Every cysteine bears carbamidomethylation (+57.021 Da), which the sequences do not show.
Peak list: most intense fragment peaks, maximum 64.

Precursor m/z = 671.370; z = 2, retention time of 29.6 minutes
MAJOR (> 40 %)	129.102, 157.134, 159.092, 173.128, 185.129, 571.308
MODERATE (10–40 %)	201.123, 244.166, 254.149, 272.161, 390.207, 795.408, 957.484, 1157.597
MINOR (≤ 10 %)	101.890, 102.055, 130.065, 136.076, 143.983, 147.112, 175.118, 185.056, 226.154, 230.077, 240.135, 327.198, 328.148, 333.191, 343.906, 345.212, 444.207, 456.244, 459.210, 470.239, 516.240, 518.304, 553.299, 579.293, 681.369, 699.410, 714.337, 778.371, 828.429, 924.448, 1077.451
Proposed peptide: AISIEEKPETPK
Estimated probability: 0.99
Modifications: none
Chemical formula: C59H100N14O21
Theoretical neutral mass: 1340.7187 Da
Explained intensity: 70%
Bond coverage: 8 of 11
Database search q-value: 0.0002
Stretches of unproven order: A1-I2, P8-E9
Explained peaks: imm(E) = 102.055; y1-H2O+ = 129.102; y1+ = 147.112; a2+ = 157.134; internal IS-CO = 173.128; b2+ = 185.129; internal IS = 201.123; y2-H2O+ = 226.154; y2+ = 244.166; b3-H2O+ = 254.149; b3+ = 272.161; y3-H2O+ = 327.198; internal PET = 328.148; y3+ = 345.212; y4-H2O+ = 456.244; internal SIEE = 459.210; y8-H2O++ = 470.239; y5-H2O+ = 553.299; y5+ = 571.308; y6+ = 699.410; y8+ = 957.484; y10+ = 1157.597
Probable co-eluting peptide: DNWENYKGGTR (2+, m/z 670.31): y1+ = 175.118; b2+ = 230.077; y4+ = 390.207; y5+ = 518.304; y6+ = 681.369; y7+ = 795.408; y8+ = 924.448

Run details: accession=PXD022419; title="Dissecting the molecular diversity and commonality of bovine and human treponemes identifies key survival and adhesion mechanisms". Recorded for this sample: material: cell pellet. Cleavage enzyme: trypsin. Source instrument: Q Exactive.